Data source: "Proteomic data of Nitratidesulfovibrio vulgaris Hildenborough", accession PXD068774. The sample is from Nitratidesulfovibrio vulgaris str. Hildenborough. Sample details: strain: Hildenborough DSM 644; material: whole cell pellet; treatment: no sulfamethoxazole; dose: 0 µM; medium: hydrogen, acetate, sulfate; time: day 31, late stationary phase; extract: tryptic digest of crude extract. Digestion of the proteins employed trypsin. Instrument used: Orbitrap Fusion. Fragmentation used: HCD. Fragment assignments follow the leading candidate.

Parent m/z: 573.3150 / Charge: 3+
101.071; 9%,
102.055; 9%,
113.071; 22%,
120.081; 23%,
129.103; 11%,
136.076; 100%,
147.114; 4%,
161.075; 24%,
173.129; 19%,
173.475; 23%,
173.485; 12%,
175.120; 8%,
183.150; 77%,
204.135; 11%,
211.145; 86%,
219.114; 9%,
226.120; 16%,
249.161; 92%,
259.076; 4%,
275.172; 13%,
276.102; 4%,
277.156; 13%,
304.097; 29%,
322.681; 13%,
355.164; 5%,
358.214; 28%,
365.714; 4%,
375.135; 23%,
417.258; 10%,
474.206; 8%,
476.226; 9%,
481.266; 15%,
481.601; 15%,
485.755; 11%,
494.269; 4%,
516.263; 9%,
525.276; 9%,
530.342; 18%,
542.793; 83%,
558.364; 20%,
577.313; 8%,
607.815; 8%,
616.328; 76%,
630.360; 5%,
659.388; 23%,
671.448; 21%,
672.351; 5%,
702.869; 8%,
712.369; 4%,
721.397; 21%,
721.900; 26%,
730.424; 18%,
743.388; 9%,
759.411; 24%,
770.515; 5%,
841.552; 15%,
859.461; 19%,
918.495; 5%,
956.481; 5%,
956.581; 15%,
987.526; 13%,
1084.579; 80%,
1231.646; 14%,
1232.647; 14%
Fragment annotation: y1 +K = 147.114, y3 +NR = 417.258, y4 +L = 530.342, y5 +E = 659.388, y6 +A = 730.424, y6²⁺ = 365.714, y8 +QE = 987.526, y8²⁺ = 494.269, y9 +P = 1084.579, y9²⁺ = 542.793, y10 +F = 1231.646, y10²⁺ = 616.328, y12²⁺ +PI = 721.397, y12³⁺ = 481.266, b2 +YL = 277.156, y1-H2O = 129.103, y8-NH3²⁺ = 485.755, y10-NH3²⁺ = 607.815, a2 = 249.161, internal-LP-CO = 183.150, internal-LP = 211.145, internal-PQ = 226.120, internal-PQE = 355.164, internal-PIF = 358.214, internal-PIFPQE = 712.369, imm. Q = 101.071, imm. E = 102.055, imm. F = 120.081, imm. Y = 136.076, y12³⁺ M+1 = 481.601, y12²⁺ M+1 = 721.900, y10 M+1 = 1232.647
Sequence: YLPIFPQEAELNRK [high]
Molecular formula: C80H124N20O22
Precursor error: +1.9 ppm
Backbone bonds with an ion: 9 of 13
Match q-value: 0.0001
Protein: Menaquinone reductase, integral membrane subunit (qrcD, Q72E86)
Precursor neutral mass: 1716.923 Da